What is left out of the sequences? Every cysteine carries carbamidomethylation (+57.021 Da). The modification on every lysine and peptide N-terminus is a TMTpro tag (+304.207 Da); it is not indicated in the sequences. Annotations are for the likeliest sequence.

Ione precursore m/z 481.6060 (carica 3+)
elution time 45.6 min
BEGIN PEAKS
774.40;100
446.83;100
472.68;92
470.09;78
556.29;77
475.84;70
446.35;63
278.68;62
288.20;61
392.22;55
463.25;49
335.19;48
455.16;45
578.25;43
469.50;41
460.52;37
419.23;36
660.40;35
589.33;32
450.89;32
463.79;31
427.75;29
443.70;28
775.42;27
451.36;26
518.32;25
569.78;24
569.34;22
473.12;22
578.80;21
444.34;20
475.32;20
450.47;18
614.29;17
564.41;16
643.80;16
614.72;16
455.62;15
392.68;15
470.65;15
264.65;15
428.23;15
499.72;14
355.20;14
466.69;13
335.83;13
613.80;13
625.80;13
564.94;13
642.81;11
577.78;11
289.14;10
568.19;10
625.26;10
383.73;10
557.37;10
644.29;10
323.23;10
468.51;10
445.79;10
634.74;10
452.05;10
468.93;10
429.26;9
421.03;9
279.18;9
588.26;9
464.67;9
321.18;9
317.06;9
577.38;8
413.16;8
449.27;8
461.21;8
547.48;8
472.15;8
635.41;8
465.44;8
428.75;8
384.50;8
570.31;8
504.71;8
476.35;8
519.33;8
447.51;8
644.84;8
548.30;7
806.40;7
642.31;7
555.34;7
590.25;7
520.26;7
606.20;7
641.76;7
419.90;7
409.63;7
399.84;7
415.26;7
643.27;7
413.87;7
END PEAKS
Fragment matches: 288.20 [y2] | 518.32 [y4] | 589.33 [y5] | 660.40 [y6] | 774.40 [y7] | 444.34 [y8++] | 419.23 [b1] | 556.29 [b2] | 278.68 [b2++] | 335.19 [b3++] | 392.22 [b4++] | 427.75 [b5++] | 463.25 [b6++] | 578.25 [b8++] | 642.31 [y6-H2O] | 475.84 [precursor-H2O+++] | 519.33 [y4 isotope] | 557.37 [b2 isotope] | 590.25 [y5 isotope] | 775.42 [y7 isotope]
Putative peptide: NHLNAATELR, 99%
Chemical formula: C55[13C]7H104N18[15N]2O19 | Explained intensity: 38% | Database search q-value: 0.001 | Organism: Streptomyces formicae | Measured neutral mass: 1441.796 Da | Residues whose order the peaks leave open: T7-E8, L9-R10

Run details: The sample was taken from Streptomyces formicae. Sample details: material: whole-cell biomass; medium: SFM agar; time: 5 days growth. For digestion, trypsin was used. Precursors were fragmented using CID; instrument: Orbitrap Eclipse. Fragment m/z values are accurate only to about 0.5.